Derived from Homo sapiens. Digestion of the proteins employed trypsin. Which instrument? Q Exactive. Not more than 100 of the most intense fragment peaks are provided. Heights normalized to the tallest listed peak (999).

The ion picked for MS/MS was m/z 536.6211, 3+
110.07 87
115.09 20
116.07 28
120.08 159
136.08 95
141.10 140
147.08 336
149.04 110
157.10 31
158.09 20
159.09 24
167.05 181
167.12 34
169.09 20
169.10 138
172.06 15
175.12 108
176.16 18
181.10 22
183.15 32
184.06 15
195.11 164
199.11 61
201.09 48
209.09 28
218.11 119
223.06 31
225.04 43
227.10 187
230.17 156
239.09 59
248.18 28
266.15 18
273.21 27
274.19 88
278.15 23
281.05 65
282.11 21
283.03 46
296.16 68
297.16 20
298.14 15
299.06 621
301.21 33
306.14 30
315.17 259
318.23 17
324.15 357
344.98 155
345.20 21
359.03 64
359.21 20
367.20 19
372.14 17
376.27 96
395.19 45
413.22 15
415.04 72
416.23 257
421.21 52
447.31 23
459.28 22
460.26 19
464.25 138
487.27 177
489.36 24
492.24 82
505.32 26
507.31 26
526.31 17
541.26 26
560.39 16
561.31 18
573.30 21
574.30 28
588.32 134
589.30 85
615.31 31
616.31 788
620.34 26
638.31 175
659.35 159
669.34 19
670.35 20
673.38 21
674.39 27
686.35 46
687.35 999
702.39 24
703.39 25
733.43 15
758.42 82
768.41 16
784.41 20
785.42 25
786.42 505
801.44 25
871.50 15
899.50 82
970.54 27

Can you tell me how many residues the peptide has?
Residue count: 14.

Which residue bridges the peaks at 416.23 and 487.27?
Gap 71.04: alanine (A), residue mass 71.04.

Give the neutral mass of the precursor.
1606.841 Da, from (m/z − 1.00728) × 3.

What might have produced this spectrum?
* (tmt)-ADAEAVLAPPEPAQ (prob. 0.99)

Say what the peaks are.
y1 (147.08), y2 (218.11), y3 (315.17), y5 (541.26), y6 (638.31), b1 (301.21), b2 (416.23), b3 (487.27), b4 (616.31), b5 (687.35), b6 (786.42), b7 (899.50), b8 (970.54), y2-NH3 (201.09), y3-H2O (297.16), y3-NH3 (298.14), b5-H2O (669.34), b6-H2O (768.41), a1 (273.21), a3 (459.28), a4 (588.32), a5 (659.35), a6 (758.42), internal AP-CO (141.10), internal PP-CO (167.12), internal AP (169.10), internal PP (195.11), internal PE-CO (199.11), internal PE-H2O (209.09), internal PE (227.10), internal APP (266.15), internal PPE-H2O (306.14), internal PPE (324.15), internal APPE (395.19), internal PPEP (421.21), internal PPEPA (492.24), tag ion (230.17)